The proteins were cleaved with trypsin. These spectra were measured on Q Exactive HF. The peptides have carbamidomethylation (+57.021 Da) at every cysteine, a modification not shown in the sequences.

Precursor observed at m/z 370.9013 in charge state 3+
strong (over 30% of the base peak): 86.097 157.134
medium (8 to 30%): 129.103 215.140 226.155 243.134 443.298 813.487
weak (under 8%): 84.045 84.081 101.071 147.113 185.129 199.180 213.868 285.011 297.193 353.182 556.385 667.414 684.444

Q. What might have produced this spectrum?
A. AIIEQLAPKK
Assignment confidence: confident

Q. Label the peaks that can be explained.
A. 147.113 -> y1+; 443.298 -> y4+; 556.385 -> y5+; 684.444 -> y6+; 813.487 -> y7+; 185.129 -> b2+; 129.103 -> y1-H2O+; 667.414 -> y6-NH3+; 157.134 -> a2+; 215.140 -> int IE-CO; 226.155 -> int PK; 243.134 -> int IE; 297.193 -> int APK; 84.045 -> imm(E-H2O); 84.081 -> imm(K-NH3); 86.097 -> imm(L/I); 101.071 -> imm(Q)

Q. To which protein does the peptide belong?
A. Transcriptional regulatory protein PdtaR (NS220_00490, A0A147F1Q7, Microbacterium testaceum), residues 196 to 205 (shared; other genes: 3).

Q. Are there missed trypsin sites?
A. The chain stayed uncut after K9, which makes 1.

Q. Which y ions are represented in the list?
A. y1, y4, y5, y6 and y7.